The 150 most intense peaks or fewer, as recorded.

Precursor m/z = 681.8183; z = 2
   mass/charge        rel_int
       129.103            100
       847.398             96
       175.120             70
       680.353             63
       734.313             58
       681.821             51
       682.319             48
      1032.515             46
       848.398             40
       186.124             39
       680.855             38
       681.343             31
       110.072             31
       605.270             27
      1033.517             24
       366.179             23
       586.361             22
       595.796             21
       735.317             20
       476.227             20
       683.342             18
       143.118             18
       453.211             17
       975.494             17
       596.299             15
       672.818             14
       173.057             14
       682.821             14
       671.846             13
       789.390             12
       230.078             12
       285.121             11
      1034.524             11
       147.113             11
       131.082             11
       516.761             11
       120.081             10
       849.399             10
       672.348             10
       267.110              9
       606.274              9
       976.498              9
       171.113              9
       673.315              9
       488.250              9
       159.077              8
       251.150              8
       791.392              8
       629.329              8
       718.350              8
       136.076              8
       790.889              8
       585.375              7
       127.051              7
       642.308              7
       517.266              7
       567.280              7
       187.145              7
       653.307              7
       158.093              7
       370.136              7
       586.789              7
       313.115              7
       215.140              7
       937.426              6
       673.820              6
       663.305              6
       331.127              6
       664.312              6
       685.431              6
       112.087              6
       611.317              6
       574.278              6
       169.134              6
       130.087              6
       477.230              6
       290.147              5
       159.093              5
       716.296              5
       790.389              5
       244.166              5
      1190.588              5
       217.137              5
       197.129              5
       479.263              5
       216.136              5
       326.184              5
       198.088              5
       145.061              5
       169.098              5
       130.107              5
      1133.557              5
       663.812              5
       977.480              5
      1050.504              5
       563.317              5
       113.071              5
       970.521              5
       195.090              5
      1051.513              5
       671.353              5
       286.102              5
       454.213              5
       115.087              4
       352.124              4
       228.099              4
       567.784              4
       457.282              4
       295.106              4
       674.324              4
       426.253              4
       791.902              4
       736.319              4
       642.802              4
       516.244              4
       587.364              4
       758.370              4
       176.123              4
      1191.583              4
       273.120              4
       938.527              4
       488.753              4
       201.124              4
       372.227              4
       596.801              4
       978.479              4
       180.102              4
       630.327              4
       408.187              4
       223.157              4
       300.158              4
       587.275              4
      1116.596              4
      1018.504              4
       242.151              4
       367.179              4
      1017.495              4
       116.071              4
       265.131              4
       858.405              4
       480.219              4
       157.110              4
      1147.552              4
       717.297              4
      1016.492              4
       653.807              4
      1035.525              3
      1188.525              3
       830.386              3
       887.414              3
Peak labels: y1 +R 175.120 | y2 +D 290.147 | y3 +W 476.227 | y4 +E 605.270 | y5 +E 734.313 | y6 +L 847.398 | y7 +K 975.494 | y7(2+) 488.250 | y8 +G 1032.515 | y8(2+) 516.761 | y9 +T 1133.557 | y9(2+) 567.280 | y10 +G 1190.588 | y10(2+) 595.796 | y11(2+) +D 653.307 | b2 +GD 173.057 | b3 +G 230.078 | b4 +T 331.127 | b6 +GK 516.244 | b7 +L 629.329 | b8 +E 758.370 | b9 +E 887.414 | b11 +WD 1188.525 | y1-18 157.110 | y1-17 158.093 | y2-17 273.120 | y5-18 716.296 | y10-18(2+) 586.789 | b4-18 313.115 | b5-18 370.136 | b7-18 611.317 | a2 145.061 | p-18(2+) 672.818 | p(2+) 681.821 | internal GT-28 131.082 | internal GT 159.077 | internal GK 186.124 | Imm-R-17 112.087 | Imm-W 159.093 | y1+i 176.123 | y3+i 477.230 | y7(2+)+i 488.753 | y8(2+)+i 517.266 | y9(2+)+i 567.784 | y10(2+)+i 596.299 | y10(2+)+2i 596.801 | y4+i 606.274 | b7+i 630.327 | y11(2+)+i 653.807 | p-18(2+)+i 673.315 | p-18(2+)+2i 673.820 | p-18(2+)+3i 674.324 | p(2+)+i 682.319 | p(2+)+2i 682.821 | y5-18+i 717.297 | y5+i 735.317 | y5+2i 736.319 | y6+i 848.398 | y6+2i 849.399 | y7+i 976.498 | y8+i 1033.517 | y8+2i 1034.524 | y8+3i 1035.525 | y10+i 1191.583
Assignment: GDGTGKLEEWDR (0.99)
Chemical formula: C57H87N17O22 | Error: +0.7 ppm | Intensity explained: 54% | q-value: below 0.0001

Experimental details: The peptides result from digestion with trypsin. Fragmentation mode: HCD.